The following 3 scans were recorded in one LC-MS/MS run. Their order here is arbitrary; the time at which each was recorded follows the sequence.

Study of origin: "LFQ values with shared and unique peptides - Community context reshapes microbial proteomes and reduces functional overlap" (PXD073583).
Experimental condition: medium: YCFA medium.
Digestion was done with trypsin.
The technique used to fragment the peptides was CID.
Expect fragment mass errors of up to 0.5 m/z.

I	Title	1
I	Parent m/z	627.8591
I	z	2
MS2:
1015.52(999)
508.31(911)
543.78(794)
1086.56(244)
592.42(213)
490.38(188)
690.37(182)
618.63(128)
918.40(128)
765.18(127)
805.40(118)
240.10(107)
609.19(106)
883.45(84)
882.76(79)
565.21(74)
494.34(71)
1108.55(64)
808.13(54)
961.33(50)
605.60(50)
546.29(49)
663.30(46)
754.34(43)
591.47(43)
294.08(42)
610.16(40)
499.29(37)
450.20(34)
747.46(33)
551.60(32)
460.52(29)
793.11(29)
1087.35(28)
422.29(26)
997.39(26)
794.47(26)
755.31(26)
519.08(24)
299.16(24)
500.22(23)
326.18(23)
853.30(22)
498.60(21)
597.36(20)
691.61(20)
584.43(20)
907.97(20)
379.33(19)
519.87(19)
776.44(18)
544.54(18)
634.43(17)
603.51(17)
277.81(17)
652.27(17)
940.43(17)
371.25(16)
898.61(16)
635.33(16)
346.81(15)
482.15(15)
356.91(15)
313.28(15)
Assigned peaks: {"y2 +FK": 294.08, "y4 +PV": 490.38, "y6 +SI": 690.37, "y7 +D": 805.40, "y8 +I": 918.40, "y9 +P": 1015.52, "y9(2+)": 508.31, "y10 +A": 1086.56, "y10(2+)": 543.78, "y11(2+) +P": 592.42, "b3 +APA": 240.10, "b5 +PI": 450.20, "b6 +D": 565.21, "b7 +S": 652.27, "b8 +I": 765.18, "b10 +PV": 961.33, "b11 +F": 1108.55, "b8-H2O": 747.46, "a5": 422.29, "p-H2O(2+)": 618.63}
Likeliest peptide: APAPIDSIPVFK
Assignment confidence: high, 99%
Next best: none in contention
tR = 62.3 min

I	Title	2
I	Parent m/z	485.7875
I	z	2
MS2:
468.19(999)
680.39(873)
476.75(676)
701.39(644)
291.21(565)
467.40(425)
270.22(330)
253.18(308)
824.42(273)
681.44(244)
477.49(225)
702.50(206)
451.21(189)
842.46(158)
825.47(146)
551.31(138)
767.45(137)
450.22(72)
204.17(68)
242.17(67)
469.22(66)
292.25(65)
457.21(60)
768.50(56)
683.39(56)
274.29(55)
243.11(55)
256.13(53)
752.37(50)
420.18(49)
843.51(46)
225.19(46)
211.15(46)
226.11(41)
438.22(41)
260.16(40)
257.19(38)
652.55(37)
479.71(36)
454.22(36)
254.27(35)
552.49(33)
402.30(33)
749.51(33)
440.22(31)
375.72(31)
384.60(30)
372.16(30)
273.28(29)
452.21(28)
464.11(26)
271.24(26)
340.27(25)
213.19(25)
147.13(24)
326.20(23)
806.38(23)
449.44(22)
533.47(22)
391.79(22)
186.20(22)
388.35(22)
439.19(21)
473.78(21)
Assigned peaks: {"y1 +K": 147.13, "y2 +G": 204.17, "y3 +S": 291.21, "y7": 701.39, "b2 +LR": 270.22, "b4 +PA": 438.22, "b5 +L": 551.31, "b6 +E": 680.39, "b7 +S": 767.45, "b8 +G": 824.42, "y2-H2O": 186.20, "y4-H2O": 402.30, "y7-H2O": 683.39, "b2-NH3": 253.18, "b7-H2O": 749.51, "b8-H2O": 806.38, "a2": 242.17, "p-H2O(2+)": 476.75, "b5 iso1": 552.49, "b6 iso1": 681.44, "y7 iso1": 702.50, "b7 iso1": 768.50, "b8 iso1": 825.47}
Likeliest peptide: LRPALESGK
Assignment confidence: high, 99%
Next best: none in contention
tR = 16.3 min

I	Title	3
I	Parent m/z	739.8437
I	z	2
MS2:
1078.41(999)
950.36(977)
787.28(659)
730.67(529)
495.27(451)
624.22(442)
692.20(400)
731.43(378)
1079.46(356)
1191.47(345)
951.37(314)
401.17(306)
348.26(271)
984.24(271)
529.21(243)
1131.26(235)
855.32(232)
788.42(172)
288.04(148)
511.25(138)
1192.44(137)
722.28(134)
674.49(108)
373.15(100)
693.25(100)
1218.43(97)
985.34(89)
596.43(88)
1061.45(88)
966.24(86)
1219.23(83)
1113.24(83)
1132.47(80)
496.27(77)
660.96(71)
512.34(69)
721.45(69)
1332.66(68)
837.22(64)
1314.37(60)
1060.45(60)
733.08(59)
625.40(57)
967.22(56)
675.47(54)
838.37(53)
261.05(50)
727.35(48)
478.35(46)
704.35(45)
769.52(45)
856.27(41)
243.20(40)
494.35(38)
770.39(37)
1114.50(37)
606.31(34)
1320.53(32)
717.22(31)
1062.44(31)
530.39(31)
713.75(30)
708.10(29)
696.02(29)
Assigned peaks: {"y2 +NK": 261.05, "y3 +S": 348.26, "y4 +F": 495.27, "y5 +E": 624.22, "y6 +Y": 787.28, "y7 +Y": 950.36, "y8 +Q": 1078.41, "y9 +I": 1191.47, "y9(2+)": 596.43, "y10 +E": 1320.53, "y10(2+)": 660.96, "b3 +TGE": 288.04, "b4 +I": 401.17, "b5 +Q": 529.21, "b6 +Y": 692.20, "b7 +Y": 855.32, "b8 +E": 984.24, "b10 +FS": 1218.43, "y2-H2O": 243.20, "y5-H2O": 606.31, "y8-H2O": 1060.45, "y8-NH3": 1061.45, "b5-H2O": 511.25, "b7-H2O": 837.22, "b9-NH3": 1114.50, "a4": 373.15, "p-H2O(2+)": 730.67, "y4 iso1": 496.27, "b5 iso1": 530.39, "y5 iso1": 625.40, "b6 iso1": 693.25, "y6 iso1": 788.42, "b7 iso1": 856.27, "y7 iso1": 951.37, "b8 iso1": 985.34, "y8-NH3 iso1": 1062.44, "y8 iso1": 1079.46, "y9 iso1": 1192.44}
Likeliest peptide: TGEIQYYEFSNK
Assignment confidence: high, 99%
Next best: none in contention
tR = 48.0 min